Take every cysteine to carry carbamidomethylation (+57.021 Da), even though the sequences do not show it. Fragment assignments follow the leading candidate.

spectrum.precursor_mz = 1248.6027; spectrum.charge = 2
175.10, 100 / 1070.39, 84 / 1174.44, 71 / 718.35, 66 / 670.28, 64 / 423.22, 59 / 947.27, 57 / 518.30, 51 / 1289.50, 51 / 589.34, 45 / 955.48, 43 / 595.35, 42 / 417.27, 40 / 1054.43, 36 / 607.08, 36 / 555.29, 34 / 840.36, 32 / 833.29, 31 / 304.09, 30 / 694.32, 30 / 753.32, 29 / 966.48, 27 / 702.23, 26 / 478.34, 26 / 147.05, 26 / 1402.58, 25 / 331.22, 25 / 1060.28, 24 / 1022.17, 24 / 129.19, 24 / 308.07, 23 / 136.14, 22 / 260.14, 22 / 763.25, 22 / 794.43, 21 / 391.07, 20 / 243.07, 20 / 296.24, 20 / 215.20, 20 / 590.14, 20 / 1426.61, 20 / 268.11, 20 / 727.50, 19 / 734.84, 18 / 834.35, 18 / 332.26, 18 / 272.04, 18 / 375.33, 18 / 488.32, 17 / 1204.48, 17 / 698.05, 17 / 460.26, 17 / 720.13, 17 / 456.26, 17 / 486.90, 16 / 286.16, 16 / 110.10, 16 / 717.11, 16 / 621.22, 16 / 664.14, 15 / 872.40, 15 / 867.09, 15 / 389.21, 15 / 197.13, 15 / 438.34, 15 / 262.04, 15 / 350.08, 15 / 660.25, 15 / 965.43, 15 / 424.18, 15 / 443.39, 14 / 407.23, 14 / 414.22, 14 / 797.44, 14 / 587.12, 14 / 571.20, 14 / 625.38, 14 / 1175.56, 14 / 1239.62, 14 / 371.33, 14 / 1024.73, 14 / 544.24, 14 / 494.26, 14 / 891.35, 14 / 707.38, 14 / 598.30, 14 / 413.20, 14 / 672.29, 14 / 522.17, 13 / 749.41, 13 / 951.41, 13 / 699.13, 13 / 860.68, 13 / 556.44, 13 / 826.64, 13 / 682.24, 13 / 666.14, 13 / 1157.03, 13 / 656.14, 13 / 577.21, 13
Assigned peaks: y1 +K at 147.05, y2 +L at 260.14, y3 +Y at 423.22, y5 +GD at 595.35, y6 +V at 694.32, y9 +ASN at 966.48, y13 at 1426.61, b2 +DR at 272.04, b5 +IVA at 555.29, b6 +D at 670.28, b8 +GI at 840.36, b9 +D at 955.48, b10 +D at 1070.39, y5-H2O at 577.21, a4 at 456.26, precursor-H2O²⁺ at 1239.62, immonium Y at 136.14, y3 M+1 at 424.18, b5 M+1 at 556.44
Interpretation: DRIVADGIDDPTFDASNVGDYLK
Chance of being right: 0.98
Chemical formula: C108H166N28O40
Share of listed intensity explained: 25%
Bond coverage: 12 of 22
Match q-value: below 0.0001
Residues the ladder does not order: D1-R2, I3-A5, G7-I8, P11-D14, A15-N17, G19-D20

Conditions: The biological material was derived from Salmonella phage SPN3US. Sample details: material: cells; medium: M9CA medium with glucose. Peptides were generated by digestion with trypsin. Instrument | Orbitrap Fusion Lumos. Expect fragment mass errors of up to 0.5 m/z.